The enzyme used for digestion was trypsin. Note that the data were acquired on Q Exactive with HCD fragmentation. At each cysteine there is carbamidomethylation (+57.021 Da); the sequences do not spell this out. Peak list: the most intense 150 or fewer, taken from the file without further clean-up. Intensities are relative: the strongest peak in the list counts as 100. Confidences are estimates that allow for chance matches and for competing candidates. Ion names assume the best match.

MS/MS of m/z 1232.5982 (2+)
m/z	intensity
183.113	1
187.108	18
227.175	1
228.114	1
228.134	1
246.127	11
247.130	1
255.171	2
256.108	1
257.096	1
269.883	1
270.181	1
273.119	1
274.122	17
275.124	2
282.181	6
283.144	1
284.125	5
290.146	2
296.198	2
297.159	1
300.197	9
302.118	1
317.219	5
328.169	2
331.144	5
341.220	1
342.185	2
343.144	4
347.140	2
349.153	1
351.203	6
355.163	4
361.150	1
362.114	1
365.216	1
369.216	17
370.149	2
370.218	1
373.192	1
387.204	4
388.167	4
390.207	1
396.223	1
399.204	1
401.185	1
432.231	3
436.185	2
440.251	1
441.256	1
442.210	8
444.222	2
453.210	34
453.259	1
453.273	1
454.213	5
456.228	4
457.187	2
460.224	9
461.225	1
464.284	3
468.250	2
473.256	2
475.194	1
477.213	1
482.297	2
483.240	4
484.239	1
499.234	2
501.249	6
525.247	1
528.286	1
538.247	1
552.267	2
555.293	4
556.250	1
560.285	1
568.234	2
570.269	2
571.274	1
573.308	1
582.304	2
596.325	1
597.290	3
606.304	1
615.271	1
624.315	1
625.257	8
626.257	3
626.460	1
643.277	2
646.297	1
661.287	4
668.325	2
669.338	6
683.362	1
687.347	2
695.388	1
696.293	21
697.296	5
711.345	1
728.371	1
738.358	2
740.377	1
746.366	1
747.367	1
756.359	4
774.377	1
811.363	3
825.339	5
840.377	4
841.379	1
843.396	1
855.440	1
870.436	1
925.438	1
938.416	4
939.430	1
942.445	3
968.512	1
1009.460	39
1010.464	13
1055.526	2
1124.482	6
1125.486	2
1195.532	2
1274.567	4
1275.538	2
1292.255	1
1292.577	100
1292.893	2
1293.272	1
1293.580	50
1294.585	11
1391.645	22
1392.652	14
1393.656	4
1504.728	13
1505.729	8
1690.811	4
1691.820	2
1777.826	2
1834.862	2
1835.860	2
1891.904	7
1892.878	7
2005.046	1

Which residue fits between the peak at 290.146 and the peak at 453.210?
Delta = 163.064; match: tyrosine (Y) (residue mass 163.063).

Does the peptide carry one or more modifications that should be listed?
The answer is no.

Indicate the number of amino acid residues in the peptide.
Its length is 23 residues.

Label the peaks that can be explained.
y2 (290.146), y3 (453.210), y4 (568.234), y5 (625.257), y6 (696.293), y7 (825.339), y8 (938.416), y9 (1009.460), y10 (1124.482), y11 (1195.532), y12 (1292.577), y13 (1391.645), y14 (1504.728), y15 (1690.811), y16 (1777.826), y17 (1834.862), b2 (187.108), b4 (460.224), b5 (573.308), b7 (687.347), b8 (774.377), y2-NH3 (273.119), y3-NH3 (436.185), y12-H2O (1274.567), b3-H2O (282.181), b4-H2O (442.210), b5-H2O (555.293), b7-H2O (669.338), b9-H2O (942.445), b10-H2O (1055.526), a4 (432.231), int(IGG) (228.134), int(LC-CO) (246.127), int(LC) (274.122), int(PAD) (284.125), int(CIG) (331.144), int(PADA) (355.163), int(VLC) (373.192), int(LCI) (387.204), int(CIGG) (388.167), int(GSWL) (444.222), int(PADAL) (468.250), int(PADALE) (597.290), int(LC-CO)+i (247.130), int(LC)+i (275.124), y3+i (454.213), b4+i (461.225), y5+i (626.257), y6+i (697.296), y9+i (1010.464), y10+i (1125.486), y12+i (1293.580), y12+2i (1294.585), y13+i (1392.652), y13+2i (1393.656), y14+i (1505.729), y15+i (1691.820), y17+i (1835.860)

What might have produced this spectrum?
SVLCIGGSWLVPADALEAGDYDR
Chance of being right: 99%

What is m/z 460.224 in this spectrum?
m/z 460.224, ion b4, the first 4 residues (SVLC), charge 1+.

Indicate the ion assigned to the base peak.
m/z 1292.577: y12, the last 12 residues (PADALEAGDYDR), charge 1+.

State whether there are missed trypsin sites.
Zero.

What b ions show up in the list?
b2, b4, b5, b7 and b8.